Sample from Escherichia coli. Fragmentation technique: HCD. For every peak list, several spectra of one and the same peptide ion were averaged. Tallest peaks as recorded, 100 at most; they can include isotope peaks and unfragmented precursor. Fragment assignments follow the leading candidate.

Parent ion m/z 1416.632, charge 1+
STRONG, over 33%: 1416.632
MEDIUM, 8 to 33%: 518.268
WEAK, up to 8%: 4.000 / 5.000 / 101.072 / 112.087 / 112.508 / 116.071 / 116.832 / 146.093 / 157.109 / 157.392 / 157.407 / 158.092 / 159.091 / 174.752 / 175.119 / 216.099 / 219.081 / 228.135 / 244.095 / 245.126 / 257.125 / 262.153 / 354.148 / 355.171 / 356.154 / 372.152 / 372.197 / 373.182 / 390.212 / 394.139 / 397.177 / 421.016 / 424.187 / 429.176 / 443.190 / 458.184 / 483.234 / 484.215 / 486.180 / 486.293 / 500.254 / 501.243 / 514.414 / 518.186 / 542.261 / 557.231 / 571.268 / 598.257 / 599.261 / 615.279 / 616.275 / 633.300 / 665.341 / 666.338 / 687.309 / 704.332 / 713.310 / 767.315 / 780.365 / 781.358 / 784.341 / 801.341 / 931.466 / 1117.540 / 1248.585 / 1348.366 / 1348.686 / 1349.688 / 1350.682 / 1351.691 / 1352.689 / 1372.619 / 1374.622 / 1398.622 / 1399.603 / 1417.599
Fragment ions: y1 +R at 175.119, y2 +S at 262.153, y3 +Q at 390.212, y4 +Q at 518.268, y5 +D at 633.300, y6 +A at 704.332, y8 +LN at 931.466, y9 +W at 1117.540, y10 +M at 1248.585, b4 at 486.180, b5 +L at 599.261, b6 +N at 713.310, b7 +A at 784.341, y1-H2O at 157.109, y3-H2O at 372.197, y4-H2O at 500.254, y6-NH3 at 687.309, y7-NH3 at 801.341, b7-NH3 at 767.315, a4 at 458.184, a5 at 571.268, parent-H2O at 1398.622, parent-NH3 at 1399.603, parent at 1416.632, int QS at 216.099, int LN at 228.135, int DQ at 244.095, int QQ at 257.125, int DQQ at 372.152, int NADQ at 429.176, int ADQQ at 443.190, immonium Q at 101.072, immonium R-NH3 at 112.087, immonium W at 159.091
Top hit: Q[Gln->pyro-Glu]GMWLNADQQSR, probability 0.99
Theoretical neutral mass: 1415.6252 Da
Organism: Escherichia coli